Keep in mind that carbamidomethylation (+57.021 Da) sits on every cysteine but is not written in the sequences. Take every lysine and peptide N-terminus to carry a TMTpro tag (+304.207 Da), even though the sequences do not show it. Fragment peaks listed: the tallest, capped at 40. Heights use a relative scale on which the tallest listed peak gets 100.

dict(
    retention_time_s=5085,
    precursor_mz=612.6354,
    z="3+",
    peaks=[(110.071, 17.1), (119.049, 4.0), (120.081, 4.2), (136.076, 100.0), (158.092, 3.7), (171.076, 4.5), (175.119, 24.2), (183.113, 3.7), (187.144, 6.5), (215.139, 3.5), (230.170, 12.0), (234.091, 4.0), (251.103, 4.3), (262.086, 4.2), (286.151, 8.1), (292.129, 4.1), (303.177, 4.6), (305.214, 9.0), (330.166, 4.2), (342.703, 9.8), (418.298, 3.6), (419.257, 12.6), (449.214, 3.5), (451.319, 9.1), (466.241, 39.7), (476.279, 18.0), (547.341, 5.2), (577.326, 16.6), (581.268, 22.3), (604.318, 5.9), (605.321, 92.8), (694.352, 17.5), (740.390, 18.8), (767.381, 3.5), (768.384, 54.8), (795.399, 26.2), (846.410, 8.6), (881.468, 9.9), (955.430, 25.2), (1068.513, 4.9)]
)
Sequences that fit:
#1 NGEYLCTLDYQR	99%
PTMs: only the fixed ones
Elemental formula: C73[13C]7H123N19[15N]2O26S
Theoretical neutral mass: 1834.8844 Da
Intensity explained: 85%
Bonds covered: 11 of 11
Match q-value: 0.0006
Organism: Homo sapiens
Precursor neutral mass: 1834.884 Da
Order taken from the database: none
Annotated peaks: imm Y = 136.076 | b(3)+ = 605.321 | b(4)+ = 768.384 | y(3)+ = 466.241 | y(6)+ = 795.399 | y(7)+ = 955.430 | y(1)+ = 175.119 | y(4)+ = 581.268 | a(4)+ = 740.390 | b(2)+ = 476.279 | y(5)+ = 694.352 | a(3)+ = 577.326 | b(1)+ = 419.257 | b(5)+ = 881.468 | intact tag = 305.214 | y(2)-NH3+ = 286.151 | internal TL-CO = 187.144 | y(8)+ = 1068.513 | y(2)+ = 303.177 | internal TLD = 330.166 | internal CT = 262.086 | internal YQ = 292.129 | internal CT-CO = 234.091 | y(1)-NH3+ = 158.092 | y(3)-NH3+ = 449.214 | internal TL = 215.139

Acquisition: The sample material stems from Homo sapiens. The digest was prepared with trypsin. The peptide ions were fragmented by HCD; the mass spectrometer was Orbitrap Exploris 480.